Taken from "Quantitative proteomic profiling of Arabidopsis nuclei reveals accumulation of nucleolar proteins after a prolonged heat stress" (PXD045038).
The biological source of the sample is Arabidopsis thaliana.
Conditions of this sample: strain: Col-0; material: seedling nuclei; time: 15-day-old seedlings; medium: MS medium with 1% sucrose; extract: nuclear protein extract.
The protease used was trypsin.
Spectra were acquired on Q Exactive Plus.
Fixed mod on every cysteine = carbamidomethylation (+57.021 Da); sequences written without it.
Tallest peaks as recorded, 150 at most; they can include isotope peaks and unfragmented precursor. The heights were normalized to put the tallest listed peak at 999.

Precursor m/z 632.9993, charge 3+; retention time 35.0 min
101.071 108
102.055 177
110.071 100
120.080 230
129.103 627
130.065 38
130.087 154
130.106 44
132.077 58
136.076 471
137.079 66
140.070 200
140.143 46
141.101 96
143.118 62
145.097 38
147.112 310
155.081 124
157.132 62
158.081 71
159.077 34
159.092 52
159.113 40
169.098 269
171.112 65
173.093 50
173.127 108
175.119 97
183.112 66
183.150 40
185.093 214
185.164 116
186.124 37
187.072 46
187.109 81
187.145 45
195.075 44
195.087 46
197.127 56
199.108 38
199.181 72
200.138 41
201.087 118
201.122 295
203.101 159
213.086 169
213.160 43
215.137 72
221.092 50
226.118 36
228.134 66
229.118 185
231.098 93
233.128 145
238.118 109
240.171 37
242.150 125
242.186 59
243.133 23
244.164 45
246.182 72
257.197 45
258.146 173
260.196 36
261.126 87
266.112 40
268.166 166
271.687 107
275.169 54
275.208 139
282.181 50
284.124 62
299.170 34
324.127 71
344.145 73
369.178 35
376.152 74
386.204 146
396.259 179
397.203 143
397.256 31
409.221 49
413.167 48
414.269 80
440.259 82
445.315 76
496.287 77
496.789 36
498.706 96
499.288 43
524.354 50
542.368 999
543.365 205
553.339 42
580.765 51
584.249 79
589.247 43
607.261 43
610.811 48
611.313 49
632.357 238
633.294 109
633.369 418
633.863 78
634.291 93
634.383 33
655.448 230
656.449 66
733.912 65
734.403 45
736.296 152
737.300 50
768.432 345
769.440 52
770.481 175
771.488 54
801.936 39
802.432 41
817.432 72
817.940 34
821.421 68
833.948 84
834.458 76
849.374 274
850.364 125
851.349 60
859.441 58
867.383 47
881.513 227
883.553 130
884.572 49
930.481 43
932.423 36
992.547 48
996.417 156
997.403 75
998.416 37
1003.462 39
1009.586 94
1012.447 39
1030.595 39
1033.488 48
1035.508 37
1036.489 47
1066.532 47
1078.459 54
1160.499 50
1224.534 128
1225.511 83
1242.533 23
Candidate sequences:
#1 ETAEGHEIM[Oxidation]LDIPGLKK - 0.99
Formula: C82H137N21O28S; Precursor error: +5.2 ppm; Cleavages seen: 10 of 16; Order taken from the database: E1-T2, A3-E4, G5-I8, G14-L15
Peaks accounted for: y5 at 542.368; y1-H2O at 129.103; y1 at 147.112; b8-H2O at 849.374; y6 at 655.448; internal PGLK at 396.259; a1 at 102.055; y7 at 770.481; b2-H2O at 213.086; internal IPG at 268.166; a2 at 203.101; b9-H2O at 996.417; y1-NH3 at 130.087; b7-H2O at 736.296; y2 at 275.208; y8 at 883.553; b11-H2O at 1224.534; y5++ at 271.687; imm H at 110.071; b9-H2O++ at 498.706; b2 at 231.098; y15++ at 833.948; y4 at 445.315; internal M[Oxidation]LD at 376.152; y6 isotope at 656.449; y13++ at 733.912; b3-H2O at 284.124; y7 isotope at 771.488; b7-H2O isotope at 737.300; b4-H2O at 413.167; b8 at 867.383; y2-H2O at 257.197; y1-H2O isotope at 130.106; y9 at 1030.595; b11 at 1242.533